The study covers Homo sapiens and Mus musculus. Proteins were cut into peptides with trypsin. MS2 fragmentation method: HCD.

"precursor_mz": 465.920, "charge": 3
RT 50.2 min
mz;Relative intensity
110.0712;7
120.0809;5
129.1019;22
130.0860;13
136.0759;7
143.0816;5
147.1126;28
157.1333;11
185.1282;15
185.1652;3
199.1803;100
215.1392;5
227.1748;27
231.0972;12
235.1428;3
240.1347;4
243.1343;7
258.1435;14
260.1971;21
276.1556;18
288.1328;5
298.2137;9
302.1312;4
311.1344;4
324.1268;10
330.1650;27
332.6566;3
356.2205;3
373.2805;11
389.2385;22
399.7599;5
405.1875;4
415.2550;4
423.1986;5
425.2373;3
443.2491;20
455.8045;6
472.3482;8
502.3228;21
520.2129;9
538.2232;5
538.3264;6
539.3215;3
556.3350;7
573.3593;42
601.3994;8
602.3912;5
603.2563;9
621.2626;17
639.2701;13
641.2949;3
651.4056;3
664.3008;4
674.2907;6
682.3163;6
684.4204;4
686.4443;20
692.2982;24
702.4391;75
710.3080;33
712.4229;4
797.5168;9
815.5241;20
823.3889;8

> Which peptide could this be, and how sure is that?
1. EGHVDTALALLEK (0.99)

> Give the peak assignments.
ion	m/z
immonium H	110.0712
y1-H2O	129.1019
y1-NH3	130.0860
y1	147.1126
y2-H2O	258.1435
y2	276.1556
internal LAL	298.2137
b6-H2O++	311.1344
b3	324.1268
y3	389.2385
b4-H2O	405.1875
b4	423.1986
y4	502.3228
b5-H2O	520.2129
b5	538.2232
y5-NH3	556.3350
y5	573.3593
b6-H2O	621.2626
b6	639.2701
a7	682.3163
y6	686.4443
b7-H2O	692.2982
b7	710.3080
b8	823.3889

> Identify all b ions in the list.
b3, b4, b5, b6, b7 and b8.

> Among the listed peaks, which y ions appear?
y1, y2, y3, y4, y5 and y6.